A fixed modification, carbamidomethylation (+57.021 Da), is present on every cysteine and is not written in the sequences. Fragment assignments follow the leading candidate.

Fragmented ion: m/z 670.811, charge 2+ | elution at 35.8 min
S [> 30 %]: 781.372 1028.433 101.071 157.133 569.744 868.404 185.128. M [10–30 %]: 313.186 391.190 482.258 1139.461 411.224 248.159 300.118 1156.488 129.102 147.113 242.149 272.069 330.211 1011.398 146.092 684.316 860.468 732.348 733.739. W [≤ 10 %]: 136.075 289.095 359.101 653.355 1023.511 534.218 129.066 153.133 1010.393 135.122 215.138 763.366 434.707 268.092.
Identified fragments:
* 147.113 = y1 +K
* 248.159 = y2 +T
* 411.224 = y3 +Y
* 482.258 = y4 +A
* 684.316 = y6 +SD
* 781.372 = y7 +P
* 391.190 = y7^2
* 868.404 = y8 +S
* 434.707 = y8^2
* 1028.433 = y9 +C
* 1156.488 = y10 +Q
* 185.128 = b2 +AL
* 313.186 = b3 +Q
* 129.102 = y1-H2O
* 763.366 = y7-H2O
* 1011.398 = y9-NH3
* 1139.461 = y10-NH3
* 569.744 = y10-H2O^2
* 157.133 = a2
* 242.149 = int LQ
* 289.095 = int QC
* 300.118 = int PSD
* 534.218 = int PSDAY
* 101.071 = immonium Q
* 136.075 = immonium Y
Best hit: ALQCSPSDAYTK, confident
Mods: only the fixed ones; Share of listed intensity explained: 87%; Bonds covered: 9 of 11; Species: Homo sapiens; Precursor neutral mass: 1339.607 Da; Stretches of unproven order: A1-L2, S7-D8

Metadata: Species sampled: Homo sapiens. Sample details: strain: HCA2-hTert; material: primary fibroblasts; genotype: ATG7 knockout; treatment: heavy SILAC labeling (13C6 Arg, 13C6 Lys); time: 6 days of labeling; medium: SILAC MEM with 15% dialyzed FBS; setting: confluent quiescent culture. Fragmentation = HCD.